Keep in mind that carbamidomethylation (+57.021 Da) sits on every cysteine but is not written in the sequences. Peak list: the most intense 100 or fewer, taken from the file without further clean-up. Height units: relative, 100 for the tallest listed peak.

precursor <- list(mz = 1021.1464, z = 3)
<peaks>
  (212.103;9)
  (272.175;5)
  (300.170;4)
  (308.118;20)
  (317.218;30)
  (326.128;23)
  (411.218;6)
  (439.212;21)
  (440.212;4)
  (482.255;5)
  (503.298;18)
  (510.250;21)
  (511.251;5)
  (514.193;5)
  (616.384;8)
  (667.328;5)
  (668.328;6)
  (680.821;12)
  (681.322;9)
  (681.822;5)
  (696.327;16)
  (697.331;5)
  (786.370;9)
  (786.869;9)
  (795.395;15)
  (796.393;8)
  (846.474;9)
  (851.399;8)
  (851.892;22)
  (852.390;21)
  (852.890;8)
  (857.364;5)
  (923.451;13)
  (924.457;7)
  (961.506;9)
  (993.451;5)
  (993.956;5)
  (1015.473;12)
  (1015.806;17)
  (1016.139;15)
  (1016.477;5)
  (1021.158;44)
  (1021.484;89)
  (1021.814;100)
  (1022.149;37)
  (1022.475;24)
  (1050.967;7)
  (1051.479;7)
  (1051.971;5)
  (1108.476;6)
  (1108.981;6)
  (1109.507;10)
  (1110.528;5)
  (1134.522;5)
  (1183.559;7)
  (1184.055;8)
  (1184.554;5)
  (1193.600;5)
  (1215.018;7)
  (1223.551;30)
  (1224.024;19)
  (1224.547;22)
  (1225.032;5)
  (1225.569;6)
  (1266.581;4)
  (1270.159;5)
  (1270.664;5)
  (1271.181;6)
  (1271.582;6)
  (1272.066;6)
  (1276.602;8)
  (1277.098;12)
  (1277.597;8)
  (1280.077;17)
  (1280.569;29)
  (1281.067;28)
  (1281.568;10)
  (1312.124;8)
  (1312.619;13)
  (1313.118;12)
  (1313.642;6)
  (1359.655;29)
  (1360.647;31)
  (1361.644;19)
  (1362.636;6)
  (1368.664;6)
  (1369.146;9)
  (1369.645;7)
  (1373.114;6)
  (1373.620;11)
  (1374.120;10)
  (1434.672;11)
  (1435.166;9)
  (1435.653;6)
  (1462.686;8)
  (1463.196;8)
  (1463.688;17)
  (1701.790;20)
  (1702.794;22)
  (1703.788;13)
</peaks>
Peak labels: 317.218 y3, 503.298 y4, 616.384 y5, 846.474 y7, 961.506 y8, 1359.655 y11, 1701.790 y14, 851.399 y14 2+, 1183.559 y19 2+, 1276.602 y20 2+, 1312.124 y21 2+, 1368.664 y22 2+, 1462.686 y24 2+, 326.128 b3, 439.212 b4, 510.250 b5, 696.327 b6, 795.395 b7, 923.451 b8, 1360.647 b11, 680.821 b11 2+, 786.370 b13 2+, 851.892 b14 2+, 993.451 b16 2+, 1050.967 b17 2+, 1108.476 b18 2+, 1223.551 b20 2+, 1280.077 b21 2+, 1373.114 b22 2+, 308.118 b3-H2O, 1215.018 b20-NH3 2+, 1271.582 b21-NH3 2+, 411.218 a4, 482.255 a5, 1015.473 prec-NH3 3+, 212.103 int. PN, 272.175 int. LW-CO, 300.170 int. LW, 514.193 int. PWDD, 440.212 b4 13C, 511.251 b5 13C, 681.322 b11 2+ 13C, 681.822 b11 2+ 13C2, 697.331 b6 13C, 786.869 b13 2+ 13C, 796.393 b7 13C, 852.390 b14 2+ 13C, 852.890 b14 2+ 13C2, 924.457 b8 13C, 993.956 b16 2+ 13C, 1015.806 prec-NH3 3+ 13C, 1016.139 prec-NH3 3+ 13C2, 1016.477 prec-NH3 3+ 13C3, 1108.981 b18 2+ 13C, 1184.055 y19 2+ 13C, 1184.554 y19 2+ 13C2, 1277.098 y20 2+ 13C, 1277.597 y20 2+ 13C2, 1280.569 b21 2+ 13C, 1281.067 b21 2+ 13C2, 1281.568 b21 2+ 13C3, 1312.619 y21 2+ 13C, 1313.118 y21 2+ 13C2, 1361.644 b11 13C, 1362.636 b11 13C2, 1373.620 b22 2+ 13C, 1374.120 b22 2+ 13C2, 1463.196 y24 2+ 13C, 1463.688 y24 2+ 13C2, 1702.794 y14 13C, 1703.788 y14 13C2
Proposed peptides:
1. HGMLAWVQWNHPNMPWDDTELWIGK, probability 99%
Molecular formula: C142H197N37O36S2
Theoretical neutral mass: 3060.4163 Da
Intensity explained: 65%
From protein: Peptidase S9 prolyl oligopeptidase catalytic domain-containing protein (NEMVEDRAFT_v1g163628, A7RWV1)
Residues: 191-215
Precursor neutral mass: 3060.417 Da
Stretches of unproven order: G2-M3, W9-H11, P12-N13, P15-W16, T19-E20, I23-K25

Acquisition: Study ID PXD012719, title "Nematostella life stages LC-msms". Sample from Nematostella vectensis. The digestion used trypsin. The mass spectrometer used was Q Exactive, with HCD as the fragmentation method.